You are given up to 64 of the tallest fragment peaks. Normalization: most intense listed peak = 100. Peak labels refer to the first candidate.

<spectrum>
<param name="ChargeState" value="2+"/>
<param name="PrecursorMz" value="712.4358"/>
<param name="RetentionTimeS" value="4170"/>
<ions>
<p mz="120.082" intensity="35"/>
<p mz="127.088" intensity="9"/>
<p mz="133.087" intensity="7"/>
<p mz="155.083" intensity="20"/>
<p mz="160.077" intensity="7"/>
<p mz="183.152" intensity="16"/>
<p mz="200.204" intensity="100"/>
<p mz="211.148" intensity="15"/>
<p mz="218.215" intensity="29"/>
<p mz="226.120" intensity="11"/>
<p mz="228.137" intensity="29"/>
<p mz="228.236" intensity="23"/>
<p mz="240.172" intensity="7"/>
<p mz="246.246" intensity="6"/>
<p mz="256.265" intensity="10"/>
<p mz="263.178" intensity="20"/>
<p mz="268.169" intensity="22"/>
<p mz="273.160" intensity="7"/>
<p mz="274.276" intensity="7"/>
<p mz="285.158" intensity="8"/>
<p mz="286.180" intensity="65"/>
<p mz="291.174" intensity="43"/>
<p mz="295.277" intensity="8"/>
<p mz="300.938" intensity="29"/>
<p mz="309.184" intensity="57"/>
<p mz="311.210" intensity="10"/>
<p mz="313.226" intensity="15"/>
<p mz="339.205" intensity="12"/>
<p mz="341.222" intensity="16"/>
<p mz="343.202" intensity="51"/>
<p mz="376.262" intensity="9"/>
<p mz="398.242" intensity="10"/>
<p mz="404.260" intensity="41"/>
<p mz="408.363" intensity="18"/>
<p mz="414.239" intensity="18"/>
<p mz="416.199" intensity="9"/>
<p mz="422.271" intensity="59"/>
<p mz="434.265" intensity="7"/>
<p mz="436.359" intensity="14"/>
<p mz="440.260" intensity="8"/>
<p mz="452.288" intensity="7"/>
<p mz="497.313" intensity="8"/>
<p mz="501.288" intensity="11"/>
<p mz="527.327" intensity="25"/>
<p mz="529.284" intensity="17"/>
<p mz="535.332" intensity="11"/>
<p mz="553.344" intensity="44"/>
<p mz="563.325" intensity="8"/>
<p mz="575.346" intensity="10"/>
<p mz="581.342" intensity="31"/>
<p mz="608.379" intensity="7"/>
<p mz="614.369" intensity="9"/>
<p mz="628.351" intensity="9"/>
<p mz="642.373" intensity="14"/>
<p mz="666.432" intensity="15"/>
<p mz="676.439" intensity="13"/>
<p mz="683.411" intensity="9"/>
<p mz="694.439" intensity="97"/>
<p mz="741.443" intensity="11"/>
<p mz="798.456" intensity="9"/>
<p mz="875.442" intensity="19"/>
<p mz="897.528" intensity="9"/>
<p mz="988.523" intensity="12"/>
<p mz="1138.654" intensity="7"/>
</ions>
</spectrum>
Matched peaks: y3 +PLG (286.180), y4 +G (343.202), y5 +A (414.239), y6 +L (527.327), y8 +GV (683.411), b3 +GGL (228.137), b4 +I (341.222), b5 +G (398.242), b6 +M (529.284), b7 +L (642.373), b8 +V (741.443), b9 +G (798.456), b10 +V (897.528), b13 +LAG (1138.654), y3-H2O (268.169), a4 (313.226), a6 (501.288), int. AGP (226.120), int. LAGP (339.205)
Peptide candidates: {"GGLIGMLVGVLAGPLG": "90%"}
Elemental formula: C65H114N16O17S
Monoisotopic mass: 1422.8269 Da
Share of listed intensity explained: 28%
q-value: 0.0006
Specificity: one end was not made by the enzyme
Residues whose order the peaks leave open: G1-L3, P14-G16

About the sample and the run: The sample: material: bacterial cells; medium: meat simulation medium; time: exponential growth phase. Proteolysis: trypsin. Mass spectrometer Q Exactive HF-X, fragmentation HCD.